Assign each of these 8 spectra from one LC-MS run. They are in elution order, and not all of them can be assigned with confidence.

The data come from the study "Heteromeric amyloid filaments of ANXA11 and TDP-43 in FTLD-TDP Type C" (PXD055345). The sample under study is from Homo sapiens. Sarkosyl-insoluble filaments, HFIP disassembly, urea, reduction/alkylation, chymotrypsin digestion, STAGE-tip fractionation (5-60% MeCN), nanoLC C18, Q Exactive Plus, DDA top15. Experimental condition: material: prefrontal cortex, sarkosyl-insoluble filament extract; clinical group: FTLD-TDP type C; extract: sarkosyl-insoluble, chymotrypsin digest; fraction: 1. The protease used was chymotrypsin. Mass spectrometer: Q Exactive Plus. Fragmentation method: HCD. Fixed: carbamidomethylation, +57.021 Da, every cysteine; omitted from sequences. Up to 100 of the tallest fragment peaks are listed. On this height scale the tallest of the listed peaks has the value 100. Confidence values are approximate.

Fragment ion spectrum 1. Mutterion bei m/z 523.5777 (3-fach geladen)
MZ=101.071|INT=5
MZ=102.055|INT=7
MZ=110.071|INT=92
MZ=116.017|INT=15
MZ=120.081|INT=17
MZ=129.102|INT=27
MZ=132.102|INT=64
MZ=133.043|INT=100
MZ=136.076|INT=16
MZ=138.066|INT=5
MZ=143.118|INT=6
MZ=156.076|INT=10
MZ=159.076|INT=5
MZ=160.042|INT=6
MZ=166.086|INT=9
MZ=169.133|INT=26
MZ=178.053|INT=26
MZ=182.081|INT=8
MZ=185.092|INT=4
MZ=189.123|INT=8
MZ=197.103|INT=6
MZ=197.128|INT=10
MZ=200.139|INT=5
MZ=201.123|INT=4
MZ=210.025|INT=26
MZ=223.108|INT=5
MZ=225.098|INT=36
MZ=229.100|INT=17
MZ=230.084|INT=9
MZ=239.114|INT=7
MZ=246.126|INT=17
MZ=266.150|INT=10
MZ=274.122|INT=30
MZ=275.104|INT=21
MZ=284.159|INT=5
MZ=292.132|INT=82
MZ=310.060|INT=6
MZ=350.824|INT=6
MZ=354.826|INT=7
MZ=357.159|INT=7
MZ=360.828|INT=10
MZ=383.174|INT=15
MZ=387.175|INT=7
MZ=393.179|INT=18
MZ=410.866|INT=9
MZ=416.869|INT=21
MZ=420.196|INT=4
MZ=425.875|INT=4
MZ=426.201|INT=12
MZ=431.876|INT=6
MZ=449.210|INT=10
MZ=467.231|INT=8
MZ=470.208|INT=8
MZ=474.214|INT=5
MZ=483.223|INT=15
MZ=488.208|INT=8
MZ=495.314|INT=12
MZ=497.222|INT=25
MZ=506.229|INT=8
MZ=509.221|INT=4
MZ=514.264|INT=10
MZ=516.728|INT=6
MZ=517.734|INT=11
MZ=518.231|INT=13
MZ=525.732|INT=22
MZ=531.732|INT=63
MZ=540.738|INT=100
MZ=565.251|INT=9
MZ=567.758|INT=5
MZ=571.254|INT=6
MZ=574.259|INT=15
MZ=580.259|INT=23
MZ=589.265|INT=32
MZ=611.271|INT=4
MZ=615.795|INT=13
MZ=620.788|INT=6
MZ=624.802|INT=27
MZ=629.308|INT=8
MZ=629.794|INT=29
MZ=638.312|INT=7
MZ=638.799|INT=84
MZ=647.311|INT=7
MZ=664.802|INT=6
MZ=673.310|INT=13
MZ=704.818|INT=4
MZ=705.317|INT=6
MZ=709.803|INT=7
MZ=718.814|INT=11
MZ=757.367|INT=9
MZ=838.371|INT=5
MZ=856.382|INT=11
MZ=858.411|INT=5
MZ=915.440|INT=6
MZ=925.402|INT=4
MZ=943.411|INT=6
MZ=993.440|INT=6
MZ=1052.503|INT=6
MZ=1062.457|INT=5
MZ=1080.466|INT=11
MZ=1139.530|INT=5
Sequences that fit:
  HSKEETGSHSPVCL with an M+1 precursor [very high, 99%]
Mods: only the fixed ones; Monoisotopic mass: 1566.7097 Da; Cleavages seen: 7 of 13; Protein: Autophagy-related protein 2 homolog B (ATG2B, Q96BY7); Protein positions: 632-645; Organism: Homo sapiens
Peaks accounted for:
C(cam) immonium 133.043
b10^2 540.738
H immonium 110.071
b12^2 638.799
y2 292.132
y1 132.102
b10-18^2 531.732
b2 225.098
b11^2 589.265
y2-18 274.122
b12-18^2 629.794
internal PV-28 169.133
b9^2 497.222
b11-18^2 580.259
b8 856.382
b10 1080.466
b13^2 718.814
internal PV 197.128
internal SPV-18 266.150
internal PVC 357.159
b13-18^2 709.803
E immonium 102.055
a2 197.103
b9 993.440
internal TG 159.076
b8-18 838.371
internal SPV 284.159
b10-18 1062.457
internal SP 185.092

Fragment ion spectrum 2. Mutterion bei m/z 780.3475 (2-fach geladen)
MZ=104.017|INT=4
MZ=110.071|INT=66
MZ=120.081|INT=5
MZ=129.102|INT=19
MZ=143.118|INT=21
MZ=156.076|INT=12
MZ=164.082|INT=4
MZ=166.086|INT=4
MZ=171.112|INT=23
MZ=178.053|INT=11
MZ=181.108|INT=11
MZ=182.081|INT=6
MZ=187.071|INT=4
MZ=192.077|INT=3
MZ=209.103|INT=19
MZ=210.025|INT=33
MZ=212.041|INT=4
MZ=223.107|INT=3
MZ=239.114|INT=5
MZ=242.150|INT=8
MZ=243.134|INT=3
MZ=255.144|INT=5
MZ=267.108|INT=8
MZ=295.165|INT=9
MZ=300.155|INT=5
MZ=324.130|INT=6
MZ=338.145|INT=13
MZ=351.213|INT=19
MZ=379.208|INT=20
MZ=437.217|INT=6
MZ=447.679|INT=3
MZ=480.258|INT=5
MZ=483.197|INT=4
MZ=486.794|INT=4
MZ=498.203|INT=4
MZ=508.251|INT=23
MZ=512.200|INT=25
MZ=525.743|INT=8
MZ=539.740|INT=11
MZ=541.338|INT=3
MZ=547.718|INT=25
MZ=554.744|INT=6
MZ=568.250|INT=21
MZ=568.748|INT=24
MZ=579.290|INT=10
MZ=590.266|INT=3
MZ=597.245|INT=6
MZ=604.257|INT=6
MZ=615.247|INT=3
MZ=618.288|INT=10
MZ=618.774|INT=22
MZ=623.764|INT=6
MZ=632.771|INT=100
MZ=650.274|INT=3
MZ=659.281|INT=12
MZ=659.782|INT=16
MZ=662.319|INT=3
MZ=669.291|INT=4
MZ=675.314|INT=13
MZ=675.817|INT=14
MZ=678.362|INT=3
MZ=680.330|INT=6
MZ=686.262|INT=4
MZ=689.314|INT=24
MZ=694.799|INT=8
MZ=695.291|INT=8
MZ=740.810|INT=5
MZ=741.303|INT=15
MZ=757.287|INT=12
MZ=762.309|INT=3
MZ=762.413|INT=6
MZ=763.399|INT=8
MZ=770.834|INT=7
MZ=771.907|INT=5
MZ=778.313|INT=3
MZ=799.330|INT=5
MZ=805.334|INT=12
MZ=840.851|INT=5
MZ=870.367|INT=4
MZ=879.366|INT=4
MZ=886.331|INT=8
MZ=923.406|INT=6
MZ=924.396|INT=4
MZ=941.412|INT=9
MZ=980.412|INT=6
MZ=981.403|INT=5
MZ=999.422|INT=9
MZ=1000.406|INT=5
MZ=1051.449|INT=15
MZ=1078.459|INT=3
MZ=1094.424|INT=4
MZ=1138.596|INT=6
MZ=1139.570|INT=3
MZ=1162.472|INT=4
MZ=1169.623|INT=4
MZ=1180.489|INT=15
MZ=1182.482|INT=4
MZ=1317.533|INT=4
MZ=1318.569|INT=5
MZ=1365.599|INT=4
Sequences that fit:
  AVAHEATTCHGEIY with an M+1 precursor [high, 90%]
Mods: only the fixed ones; Monoisotopic mass: 1557.6882 Da; Cleavages seen: 12 of 13; Protein: Kelch repeat and BTB domain-containing protein 11 (KBTBD11, O94819); Protein positions: 447-460; Organism: Homo sapiens
Peaks accounted for:
b12^2 632.771
H immonium 110.071
b13^2 689.314
b11^2 13C 568.748
b2 171.112
b5 508.251
b11^2 568.250
a2 143.118
b4 379.208
a4 351.213
internal AH 209.103
y11^2 13C 659.782
y9 1051.449
y10 1180.489
internal AHE 338.145
y11^2 659.281
b10^2 539.740
internal AH-28 181.108
y5 618.288
b6 579.290
y2 295.165
b9 941.412
y12^2 694.799
b3 242.150
internal HE 267.108
y1 182.081
y8 980.412
internal VAHE 437.217
internal HGE 324.130
b7 680.330
b9-18 923.406
b12-18^2 623.764
a5 480.258
internal GEI 300.155
internal HE-28 239.114
internal GE 187.071
y7 879.366
y10-18 1162.472
b7-18 662.319
y11-18^2 650.274
internal EI 243.134
y6 778.313

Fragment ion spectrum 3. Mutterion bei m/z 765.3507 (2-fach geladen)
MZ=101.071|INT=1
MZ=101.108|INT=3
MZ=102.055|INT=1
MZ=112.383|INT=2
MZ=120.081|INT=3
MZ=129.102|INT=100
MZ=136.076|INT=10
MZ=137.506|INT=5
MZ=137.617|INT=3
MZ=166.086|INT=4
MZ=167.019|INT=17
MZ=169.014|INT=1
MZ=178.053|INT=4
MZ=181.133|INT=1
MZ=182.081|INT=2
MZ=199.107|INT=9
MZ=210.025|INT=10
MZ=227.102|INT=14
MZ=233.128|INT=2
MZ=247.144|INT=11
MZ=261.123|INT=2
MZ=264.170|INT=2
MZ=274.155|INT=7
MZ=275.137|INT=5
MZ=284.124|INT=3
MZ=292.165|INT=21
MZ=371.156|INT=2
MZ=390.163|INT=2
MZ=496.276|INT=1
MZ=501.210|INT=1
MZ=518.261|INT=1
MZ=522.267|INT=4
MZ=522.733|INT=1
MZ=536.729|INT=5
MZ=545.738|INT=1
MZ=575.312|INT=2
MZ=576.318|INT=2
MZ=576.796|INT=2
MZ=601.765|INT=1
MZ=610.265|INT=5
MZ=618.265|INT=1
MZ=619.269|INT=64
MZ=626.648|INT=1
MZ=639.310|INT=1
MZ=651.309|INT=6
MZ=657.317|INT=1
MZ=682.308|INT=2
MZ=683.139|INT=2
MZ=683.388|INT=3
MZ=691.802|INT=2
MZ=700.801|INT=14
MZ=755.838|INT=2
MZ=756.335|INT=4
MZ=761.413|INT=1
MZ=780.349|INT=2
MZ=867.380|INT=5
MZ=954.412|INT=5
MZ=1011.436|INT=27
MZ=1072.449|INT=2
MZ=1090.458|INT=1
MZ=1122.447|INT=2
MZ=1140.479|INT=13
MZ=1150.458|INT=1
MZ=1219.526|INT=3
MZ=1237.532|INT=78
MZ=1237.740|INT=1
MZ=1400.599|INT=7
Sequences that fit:
  KYPEGSSEEREAF with an M+1 precursor [very high, 99%]
Mods: none; Monoisotopic mass: 1527.6842 Da; Cleavages seen: 10 of 12; Protein: Protein-glutamine gamma-glutamyltransferase 2 (TGM2, P21980); Protein positions: 444-456; Organism: Homo sapiens
Peaks accounted for:
y11 1237.532
y11^2 619.269
y9 1011.436
b2 292.165
y12^2 700.801
internal PE 227.102
y10 1140.479
Y immonium 136.076
internal PE-28 199.107
y12 1400.599
b2-18 274.155
y5 651.309
y11-18^2 610.265
b2-17 275.137
y8 954.412
y7 867.380
y4 522.267
precursor-17^2 756.335
y1 166.086
internal PEG 284.124
F immonium 120.081
y11-18 1219.526
a1 101.108
y6 780.349
b12^2 682.308
internal YP 261.123
precursor-18^2 755.838
a2 264.170
y12-18^2 691.802
internal PEGS 371.156
internal YPE 390.163
internal YP-28 233.128
b4 518.261
E immonium 102.055

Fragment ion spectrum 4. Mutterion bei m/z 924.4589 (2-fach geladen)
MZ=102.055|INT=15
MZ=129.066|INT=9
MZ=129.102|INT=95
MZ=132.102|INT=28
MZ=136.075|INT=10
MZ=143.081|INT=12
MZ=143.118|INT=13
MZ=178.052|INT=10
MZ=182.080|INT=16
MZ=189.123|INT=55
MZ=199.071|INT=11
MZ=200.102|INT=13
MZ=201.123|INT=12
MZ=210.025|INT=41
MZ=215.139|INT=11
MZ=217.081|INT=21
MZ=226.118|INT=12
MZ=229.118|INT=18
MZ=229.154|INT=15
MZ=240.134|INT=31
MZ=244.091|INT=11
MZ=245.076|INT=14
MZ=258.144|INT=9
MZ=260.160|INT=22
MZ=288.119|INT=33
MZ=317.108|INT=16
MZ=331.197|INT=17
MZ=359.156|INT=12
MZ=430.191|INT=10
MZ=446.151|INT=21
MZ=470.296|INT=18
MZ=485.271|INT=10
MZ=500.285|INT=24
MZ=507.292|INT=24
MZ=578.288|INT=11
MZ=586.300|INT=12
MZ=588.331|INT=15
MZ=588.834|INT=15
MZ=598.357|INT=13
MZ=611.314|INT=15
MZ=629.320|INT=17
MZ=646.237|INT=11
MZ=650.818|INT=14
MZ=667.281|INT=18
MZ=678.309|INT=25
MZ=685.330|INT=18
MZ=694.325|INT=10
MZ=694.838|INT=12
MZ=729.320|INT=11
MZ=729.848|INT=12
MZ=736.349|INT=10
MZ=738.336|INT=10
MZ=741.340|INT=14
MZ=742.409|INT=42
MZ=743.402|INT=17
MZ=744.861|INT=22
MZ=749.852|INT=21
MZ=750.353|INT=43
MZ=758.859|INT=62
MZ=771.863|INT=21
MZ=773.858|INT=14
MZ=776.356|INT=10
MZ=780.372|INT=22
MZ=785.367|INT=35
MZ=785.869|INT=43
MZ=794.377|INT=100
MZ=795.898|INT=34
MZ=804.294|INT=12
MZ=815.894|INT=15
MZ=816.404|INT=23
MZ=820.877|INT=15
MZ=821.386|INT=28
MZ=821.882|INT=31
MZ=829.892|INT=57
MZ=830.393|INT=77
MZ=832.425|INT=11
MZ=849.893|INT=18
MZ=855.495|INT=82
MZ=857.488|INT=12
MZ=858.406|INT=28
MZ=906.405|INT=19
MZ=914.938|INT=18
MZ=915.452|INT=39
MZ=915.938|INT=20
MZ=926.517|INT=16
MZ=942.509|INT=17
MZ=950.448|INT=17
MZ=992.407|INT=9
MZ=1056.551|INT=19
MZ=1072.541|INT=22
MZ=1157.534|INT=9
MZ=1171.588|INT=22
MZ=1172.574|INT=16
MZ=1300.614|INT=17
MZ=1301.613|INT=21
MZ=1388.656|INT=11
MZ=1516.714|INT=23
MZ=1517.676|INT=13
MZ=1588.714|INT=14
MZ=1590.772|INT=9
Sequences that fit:
  KEGGKELLSNDESEAAGL with an M+1 precursor [very high, 99%]
Mods: none; Monoisotopic mass: 1845.8956 Da; Cleavages seen: 14 of 17; Protein: PH and SEC7 domain-containing protein 3 (PSD3, Q9NYI0); Protein positions: 989-1006; Organism: Homo sapiens
Peaks accounted for:
b15^2 794.377
b8 855.495
b16^2 13C 830.393
b14^2 758.859
b16^2 829.892
y2 189.123
b14-17^2 750.353
b15-17^2 785.869
b7 742.409
precursor-17^2 915.452
b15-18^2 785.367
internal SEA 288.119
b16-17^2 13C 821.882
b2-18 240.134
y1 132.102
b16-17^2 821.386
b17^2 858.406
b5 500.285
b14 1516.714
b11 1171.588
y3 260.160
b12 13C 1301.613
internal SNDE 446.151
b14-18^2 749.852
internal ES 217.081
b10 1056.551
b17-17^2 849.893
precursor-18^2 914.938
b13-18^2 685.330
b9 942.509
b12 1300.614
b6 629.320
y4 331.197
internal SND 317.108
b6-18 611.314
b16-18^2 820.877
E immonium 102.055
b12^2 650.818
internal DE 245.076
internal AAG 200.102
internal SEAA 359.156
b11^2 586.300
internal AA 143.081
internal LS 201.123
y14-17^2 729.848
internal ES-18 199.071
internal EGG 244.091
internal LSND 430.191
b13^2 694.325
y10 992.407
b2 258.144
internal AG 129.066

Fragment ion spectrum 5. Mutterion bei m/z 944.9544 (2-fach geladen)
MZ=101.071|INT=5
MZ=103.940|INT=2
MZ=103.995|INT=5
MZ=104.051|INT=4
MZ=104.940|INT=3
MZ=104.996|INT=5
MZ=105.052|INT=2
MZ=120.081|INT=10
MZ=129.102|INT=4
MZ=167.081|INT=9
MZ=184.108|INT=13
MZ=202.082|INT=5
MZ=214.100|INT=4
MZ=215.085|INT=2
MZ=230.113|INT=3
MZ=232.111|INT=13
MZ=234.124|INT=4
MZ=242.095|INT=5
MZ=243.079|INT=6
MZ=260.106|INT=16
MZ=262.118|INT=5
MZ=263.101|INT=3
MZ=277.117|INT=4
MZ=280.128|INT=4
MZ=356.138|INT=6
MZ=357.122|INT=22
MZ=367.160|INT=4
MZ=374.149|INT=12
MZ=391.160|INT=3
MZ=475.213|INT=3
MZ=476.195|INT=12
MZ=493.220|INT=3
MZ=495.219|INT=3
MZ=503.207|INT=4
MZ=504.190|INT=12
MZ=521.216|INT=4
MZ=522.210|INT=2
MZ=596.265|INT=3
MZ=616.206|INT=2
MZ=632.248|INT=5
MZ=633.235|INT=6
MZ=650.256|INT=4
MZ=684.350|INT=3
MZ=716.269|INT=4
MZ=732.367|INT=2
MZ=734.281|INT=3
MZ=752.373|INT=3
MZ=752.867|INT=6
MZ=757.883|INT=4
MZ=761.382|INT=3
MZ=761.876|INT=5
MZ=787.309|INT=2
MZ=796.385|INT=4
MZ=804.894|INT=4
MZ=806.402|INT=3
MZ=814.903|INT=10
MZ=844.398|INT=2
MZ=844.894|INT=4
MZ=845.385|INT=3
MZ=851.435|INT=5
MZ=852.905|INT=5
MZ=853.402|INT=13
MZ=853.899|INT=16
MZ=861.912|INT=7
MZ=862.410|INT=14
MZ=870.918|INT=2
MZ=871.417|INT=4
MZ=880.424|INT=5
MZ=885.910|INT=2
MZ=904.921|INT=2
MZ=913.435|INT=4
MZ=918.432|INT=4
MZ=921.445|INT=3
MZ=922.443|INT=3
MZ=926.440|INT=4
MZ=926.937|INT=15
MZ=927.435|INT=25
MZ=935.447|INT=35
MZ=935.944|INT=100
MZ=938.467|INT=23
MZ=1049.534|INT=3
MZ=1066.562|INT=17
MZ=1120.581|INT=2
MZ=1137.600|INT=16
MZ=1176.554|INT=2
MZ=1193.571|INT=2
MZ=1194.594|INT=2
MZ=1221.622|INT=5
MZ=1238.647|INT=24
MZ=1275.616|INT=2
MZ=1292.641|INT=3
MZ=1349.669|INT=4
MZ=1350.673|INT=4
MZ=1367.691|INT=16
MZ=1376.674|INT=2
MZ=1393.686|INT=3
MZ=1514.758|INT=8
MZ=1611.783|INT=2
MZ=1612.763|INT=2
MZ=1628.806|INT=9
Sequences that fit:
  QMNFETAKSRVTQSNF with an M+1 precursor [very high, 99%]
Mods: none; Monoisotopic mass: 1886.8945 Da; Cleavages seen: 15 of 15; Protein: Non-selective voltage-gated ion channel VDAC1 (VDAC1, P21796); Protein positions: 154-169; Organism: Homo sapiens
Peaks accounted for:
precursor-17^2 935.944
precursor-18^2 935.447
y11 1238.647
y8 938.467
b3-17 357.122
y9 1066.562
b2 260.106
y12 1367.691
y10 1137.600
b15-17^2 13C 853.899
b15^2 13C 862.410
b15-17^2 853.402
a2 232.111
b4-17 504.190
b3 374.149
y14^2 814.903
F immonium 120.081
y14 1628.806
y13 1514.758
b15^2 861.912
b3-18 356.138
b2-17 243.079
b13-17^2 752.867
b5-17 633.235
y7 851.435
b2-18 242.095
y11-17 1221.622
internal SN 202.082
b15-18^2 852.905
y2-18 262.118
a1 101.071
y15^2 880.424
b5-18 632.248
M immonium 104.051
b14-17^2 796.385
b4-18 503.207
b5 650.256
b4 521.216
y3 367.160
y2 280.128
y12-17 1350.673
internal FE 277.117
y12-18 1349.669
b14^2 804.894
y15-18^2 871.417
y13^2 757.883
internal TQ 230.113
b13-18^2 752.373
b6-17 734.281
y8-17 13C 922.443
internal NFE 391.160
b13^2 761.382
y4 495.219
y2-17 263.101
y9-17 1049.534
a4 493.220
y8-17 921.445
y5 596.265
b12 1393.686
y12^2 684.350
b11 1292.641
y10-17 1120.581
b10 1193.571
y14-17 1611.783
b11-17 1275.616
b10-17 1176.554

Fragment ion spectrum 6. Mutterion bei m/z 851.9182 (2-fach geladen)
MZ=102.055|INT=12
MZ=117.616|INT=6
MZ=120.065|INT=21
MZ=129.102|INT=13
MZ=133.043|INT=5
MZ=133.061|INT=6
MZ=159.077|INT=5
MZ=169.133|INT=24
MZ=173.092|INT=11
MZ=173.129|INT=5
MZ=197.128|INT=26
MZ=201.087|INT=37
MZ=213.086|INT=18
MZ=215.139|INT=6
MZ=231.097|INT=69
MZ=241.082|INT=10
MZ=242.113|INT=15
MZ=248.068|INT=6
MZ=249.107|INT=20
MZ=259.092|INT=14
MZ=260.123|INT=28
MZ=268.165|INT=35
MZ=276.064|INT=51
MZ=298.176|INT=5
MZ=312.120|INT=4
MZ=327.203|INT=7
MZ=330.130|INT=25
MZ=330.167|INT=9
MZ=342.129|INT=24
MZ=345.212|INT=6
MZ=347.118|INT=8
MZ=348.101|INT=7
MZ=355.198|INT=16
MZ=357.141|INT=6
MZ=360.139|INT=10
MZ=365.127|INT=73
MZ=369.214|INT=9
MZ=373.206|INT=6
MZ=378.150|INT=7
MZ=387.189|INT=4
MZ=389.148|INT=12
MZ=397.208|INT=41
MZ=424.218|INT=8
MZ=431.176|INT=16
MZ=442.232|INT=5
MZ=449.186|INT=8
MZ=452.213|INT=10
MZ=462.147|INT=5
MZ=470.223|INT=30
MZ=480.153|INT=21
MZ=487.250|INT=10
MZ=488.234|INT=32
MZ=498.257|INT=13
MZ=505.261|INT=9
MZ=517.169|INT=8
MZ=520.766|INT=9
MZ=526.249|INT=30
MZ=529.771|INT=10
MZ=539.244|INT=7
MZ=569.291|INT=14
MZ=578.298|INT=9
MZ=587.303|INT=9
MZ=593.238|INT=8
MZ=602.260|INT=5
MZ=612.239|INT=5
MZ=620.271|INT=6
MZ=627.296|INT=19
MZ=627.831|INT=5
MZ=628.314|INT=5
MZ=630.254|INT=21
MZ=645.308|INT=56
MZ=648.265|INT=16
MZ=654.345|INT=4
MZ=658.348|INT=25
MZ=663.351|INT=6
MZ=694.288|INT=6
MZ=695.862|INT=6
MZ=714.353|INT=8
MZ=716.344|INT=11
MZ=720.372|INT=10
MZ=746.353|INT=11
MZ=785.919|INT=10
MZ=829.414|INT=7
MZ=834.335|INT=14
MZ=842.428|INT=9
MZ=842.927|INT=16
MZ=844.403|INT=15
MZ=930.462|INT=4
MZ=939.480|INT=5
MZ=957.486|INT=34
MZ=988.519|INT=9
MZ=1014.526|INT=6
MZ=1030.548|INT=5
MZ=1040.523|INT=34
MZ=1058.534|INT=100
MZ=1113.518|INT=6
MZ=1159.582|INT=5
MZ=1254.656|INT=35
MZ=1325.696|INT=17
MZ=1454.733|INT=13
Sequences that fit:
  KSELEEQLTPVAEET [very high, 99%]
Mods: none; Monoisotopic mass: 1701.8309 Da; Cleavages seen: 10 of 14; Protein: Apolipoprotein E (APOE, P02649); Protein positions: 93-107; Organism: Homo sapiens
Peaks accounted for:
b9 1058.534
y2-18 231.097
y6 645.308
internal PVAE 397.208
b11 1254.656
internal PVA 268.165
b8 957.486
b9-18 1040.523
internal PVAEE 526.249
internal AEE 330.130
y1 120.065
y2 249.107
y6-18 627.296
b12 1325.696
y4-18 431.176
b7 844.403
b5-18 569.291
b13 1454.733
y1-18 102.055
y7 746.353
b6 716.344
b9^2 529.771
y3-18 360.139
internal TPVA 369.214
b5 587.303
b9-18^2 520.766
internal SEL 330.167
b10^2 578.298
y4 449.186
y3 378.150
b12^2 663.351
b8-18 939.480
b11^2 627.831
internal TPV 298.176
b12-18^2 654.345
internal AEE-18 312.120

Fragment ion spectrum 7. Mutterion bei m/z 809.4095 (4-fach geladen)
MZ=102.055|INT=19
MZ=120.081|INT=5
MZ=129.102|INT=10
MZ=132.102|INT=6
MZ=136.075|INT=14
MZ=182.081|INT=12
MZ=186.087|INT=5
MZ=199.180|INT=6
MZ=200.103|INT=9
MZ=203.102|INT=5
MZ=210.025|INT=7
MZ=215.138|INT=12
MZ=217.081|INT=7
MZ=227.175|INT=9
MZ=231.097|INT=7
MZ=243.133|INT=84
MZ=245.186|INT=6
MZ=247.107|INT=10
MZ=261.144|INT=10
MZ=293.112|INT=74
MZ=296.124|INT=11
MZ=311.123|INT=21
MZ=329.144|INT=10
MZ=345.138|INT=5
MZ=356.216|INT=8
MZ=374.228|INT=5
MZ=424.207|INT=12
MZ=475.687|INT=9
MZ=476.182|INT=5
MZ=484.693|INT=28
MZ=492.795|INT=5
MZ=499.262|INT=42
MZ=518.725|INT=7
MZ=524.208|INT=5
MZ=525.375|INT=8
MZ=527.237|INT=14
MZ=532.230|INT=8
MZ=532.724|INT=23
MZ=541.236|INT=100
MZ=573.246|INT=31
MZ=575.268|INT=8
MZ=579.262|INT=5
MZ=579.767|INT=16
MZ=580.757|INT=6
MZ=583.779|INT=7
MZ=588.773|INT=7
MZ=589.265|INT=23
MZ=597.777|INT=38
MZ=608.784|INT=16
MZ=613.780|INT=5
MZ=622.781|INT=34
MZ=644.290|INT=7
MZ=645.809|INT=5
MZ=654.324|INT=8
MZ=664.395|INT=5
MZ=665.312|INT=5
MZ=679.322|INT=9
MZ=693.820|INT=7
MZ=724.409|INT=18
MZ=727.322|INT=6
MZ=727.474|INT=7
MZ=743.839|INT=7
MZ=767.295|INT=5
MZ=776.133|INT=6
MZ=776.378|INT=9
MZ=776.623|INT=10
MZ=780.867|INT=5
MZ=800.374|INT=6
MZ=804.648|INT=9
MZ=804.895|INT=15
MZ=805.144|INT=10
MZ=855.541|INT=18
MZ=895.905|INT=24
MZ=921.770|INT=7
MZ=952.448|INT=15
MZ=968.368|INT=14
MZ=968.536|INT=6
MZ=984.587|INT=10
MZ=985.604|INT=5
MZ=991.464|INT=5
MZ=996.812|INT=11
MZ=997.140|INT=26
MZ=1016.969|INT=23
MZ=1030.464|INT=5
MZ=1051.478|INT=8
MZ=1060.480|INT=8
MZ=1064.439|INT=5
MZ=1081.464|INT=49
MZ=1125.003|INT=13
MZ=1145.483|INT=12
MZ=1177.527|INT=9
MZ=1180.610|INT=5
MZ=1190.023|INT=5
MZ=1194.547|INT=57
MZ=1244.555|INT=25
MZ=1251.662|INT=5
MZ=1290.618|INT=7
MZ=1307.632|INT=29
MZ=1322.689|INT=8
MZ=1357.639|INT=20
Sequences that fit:
  TETETESRERAEELELESEEGATRPKIL with an M+2 precursor [high, 90%]
Mods: none; Monoisotopic mass: 3231.5743 Da; Cleavages seen: 11 of 27; Protein: Ankyrin-2 (ANK2, Q01484); Protein positions: 3411-3438; Organism: Homo sapiens
Peaks accounted for:
b26^3 13C 997.140
b22-18^2 1244.555
b15^2 895.905
b17^2 1016.969
E immonium 102.055
y8 855.541
precursor-17^4 13C 804.895
b16^2 952.448
b19^2 1125.003
b26^3 996.812
precursor-17^4 13C2 805.144
y9 984.587
y2-18 227.175
precursor-17^4 804.648
b9^2 532.230
b18-18^2 1051.478
b18^2 1060.480
b2 231.097
y6 727.474
y2 245.186
y1 132.102
a2 203.102
y9^2 492.795

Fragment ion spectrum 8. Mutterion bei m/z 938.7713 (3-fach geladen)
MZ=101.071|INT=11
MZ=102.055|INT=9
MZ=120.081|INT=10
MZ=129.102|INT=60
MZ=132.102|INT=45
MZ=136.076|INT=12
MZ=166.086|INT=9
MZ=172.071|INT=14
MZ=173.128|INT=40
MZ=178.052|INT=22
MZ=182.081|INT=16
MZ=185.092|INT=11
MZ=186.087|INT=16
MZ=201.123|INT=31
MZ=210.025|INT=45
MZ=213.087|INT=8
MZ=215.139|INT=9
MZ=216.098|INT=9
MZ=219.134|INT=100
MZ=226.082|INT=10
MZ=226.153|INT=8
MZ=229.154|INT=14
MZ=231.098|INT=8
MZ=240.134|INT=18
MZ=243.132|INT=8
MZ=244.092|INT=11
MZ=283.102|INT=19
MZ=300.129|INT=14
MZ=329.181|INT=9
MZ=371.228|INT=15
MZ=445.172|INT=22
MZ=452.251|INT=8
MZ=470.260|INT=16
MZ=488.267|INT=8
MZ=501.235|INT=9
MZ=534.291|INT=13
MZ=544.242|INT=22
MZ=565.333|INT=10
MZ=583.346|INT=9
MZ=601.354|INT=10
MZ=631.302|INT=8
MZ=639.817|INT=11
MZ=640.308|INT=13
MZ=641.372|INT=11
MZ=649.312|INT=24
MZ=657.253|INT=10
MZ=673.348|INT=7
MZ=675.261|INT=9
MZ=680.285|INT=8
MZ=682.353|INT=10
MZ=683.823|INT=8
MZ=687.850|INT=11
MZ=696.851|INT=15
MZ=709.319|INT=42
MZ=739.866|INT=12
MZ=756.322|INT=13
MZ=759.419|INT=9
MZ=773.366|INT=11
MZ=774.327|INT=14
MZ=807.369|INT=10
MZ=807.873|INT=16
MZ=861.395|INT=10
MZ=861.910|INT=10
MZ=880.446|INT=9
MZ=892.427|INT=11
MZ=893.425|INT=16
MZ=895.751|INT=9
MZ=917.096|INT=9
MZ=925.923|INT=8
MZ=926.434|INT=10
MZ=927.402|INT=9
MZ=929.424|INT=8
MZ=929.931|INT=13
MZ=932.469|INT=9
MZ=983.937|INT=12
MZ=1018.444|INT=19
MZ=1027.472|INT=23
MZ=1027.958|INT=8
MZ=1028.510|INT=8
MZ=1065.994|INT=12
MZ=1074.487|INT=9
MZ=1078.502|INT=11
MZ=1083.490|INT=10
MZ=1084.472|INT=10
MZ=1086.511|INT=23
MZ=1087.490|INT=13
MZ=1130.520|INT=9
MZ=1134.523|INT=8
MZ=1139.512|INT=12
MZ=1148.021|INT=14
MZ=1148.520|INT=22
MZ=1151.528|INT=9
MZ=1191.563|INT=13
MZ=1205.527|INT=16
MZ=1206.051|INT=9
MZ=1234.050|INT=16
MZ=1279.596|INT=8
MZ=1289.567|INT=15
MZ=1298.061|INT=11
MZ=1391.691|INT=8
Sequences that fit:
  KEIYDKDGELSISNEEDSLEN[+0.9840]GQSL with an M+1 precursor [moderate, 65%]
  KEIYDKDGELSISN[+0.9840]EEDSLENGQSL with an M+1 precursor [very low, 20%]
Protein: Phosphatase and actin regulator 1 (PHACTR1, Q9C0D0); Protein positions: 160-184; Organism: Homo sapiens
Peaks accounted for (first sequence):
y2 219.134
y1 132.102
y2-18 201.123
b5 649.312
b20^2 13C 1148.520
b18-17^2 1018.444
b2-18 240.134
b21^2 1205.527
b22^2 1234.050
b7 13C 893.425
b3 371.228
b23-17^2 1289.567
b20^2 1148.021
b4 534.291
b10 1191.563
Y immonium 136.076
b13^2 739.866
b20-17^2 1139.512
b7 892.427
b12-17^2 687.850
Q immonium 101.071
b11^2 639.817
b23^2 1298.061
b9 1078.502
b15^2 861.395
b19^2 1083.490
y5-18 501.235
b19-18^2 1074.487
E immonium 102.055
y3-18 329.181
b16^2 925.923
b12 1391.691
b5-18 631.302